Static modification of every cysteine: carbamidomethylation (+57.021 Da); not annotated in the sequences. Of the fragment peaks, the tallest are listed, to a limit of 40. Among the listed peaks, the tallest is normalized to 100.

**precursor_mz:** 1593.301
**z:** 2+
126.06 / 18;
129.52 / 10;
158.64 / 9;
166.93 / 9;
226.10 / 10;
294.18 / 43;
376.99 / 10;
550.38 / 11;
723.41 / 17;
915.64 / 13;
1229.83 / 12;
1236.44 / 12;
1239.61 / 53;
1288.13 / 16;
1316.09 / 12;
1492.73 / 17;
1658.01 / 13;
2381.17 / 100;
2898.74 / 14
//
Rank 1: SETPPVPPPPPYLASYPGFPENGAPGPPISR (prob. 0.60)
Neutral mass: 3184.587 Da
Annotated peaks:
ion	m/z
y23	2381.17
y24++	1239.61
internal PPV	294.18
y15	1492.73
y7	723.41
y25++	1288.13

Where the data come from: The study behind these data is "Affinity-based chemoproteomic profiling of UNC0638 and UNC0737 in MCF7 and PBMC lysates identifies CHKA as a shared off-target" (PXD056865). The sample under study is from Homo sapiens. Conditions of this sample: strain: MCF7; material: whole cell lysate; extract: affinity pull-down on immobilised UNC0965 (biotinylated UNC0638). The protease used was trypsin. Spectra from Q Exactive. Processing: isotope clusters collapsed and converted to charge 1; other peaks left as measured.